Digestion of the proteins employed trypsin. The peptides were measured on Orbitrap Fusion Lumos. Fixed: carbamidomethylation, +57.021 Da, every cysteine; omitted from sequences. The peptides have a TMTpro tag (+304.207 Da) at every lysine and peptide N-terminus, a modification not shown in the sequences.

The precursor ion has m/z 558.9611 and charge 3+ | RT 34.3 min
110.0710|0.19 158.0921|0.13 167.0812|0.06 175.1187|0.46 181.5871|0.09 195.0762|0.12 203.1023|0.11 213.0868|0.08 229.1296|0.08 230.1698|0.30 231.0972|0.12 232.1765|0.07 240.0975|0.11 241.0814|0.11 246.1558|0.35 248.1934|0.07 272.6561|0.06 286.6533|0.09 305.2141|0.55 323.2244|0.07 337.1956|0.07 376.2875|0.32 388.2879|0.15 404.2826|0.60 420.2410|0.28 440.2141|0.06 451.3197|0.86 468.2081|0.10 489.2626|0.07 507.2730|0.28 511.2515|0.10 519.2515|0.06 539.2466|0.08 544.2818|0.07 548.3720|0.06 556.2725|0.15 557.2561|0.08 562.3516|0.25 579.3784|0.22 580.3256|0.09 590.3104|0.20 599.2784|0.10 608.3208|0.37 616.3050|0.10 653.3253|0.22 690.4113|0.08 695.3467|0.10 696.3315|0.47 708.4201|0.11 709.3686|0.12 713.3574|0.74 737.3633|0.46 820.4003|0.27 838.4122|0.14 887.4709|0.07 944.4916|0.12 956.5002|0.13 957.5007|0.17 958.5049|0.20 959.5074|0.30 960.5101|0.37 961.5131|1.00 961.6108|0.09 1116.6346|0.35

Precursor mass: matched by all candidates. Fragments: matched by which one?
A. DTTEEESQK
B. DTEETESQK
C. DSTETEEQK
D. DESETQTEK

Select C (DSTETEEQK).

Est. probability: 99%
Labelled peaks: intact tag at 305.2141, b1 at 420.2410, y1 at 451.3197, b2-H2O at 489.2626, b2 at 507.2730, y2-NH3 at 562.3516, y2 at 579.3784, a3 at 580.3256, b3-H2O at 590.3104, b3 at 608.3208, y3-H2O at 690.4113, y3 at 708.4201, a4 at 709.3686, b4 at 737.3633, b5-H2O at 820.4003, b5 at 838.4122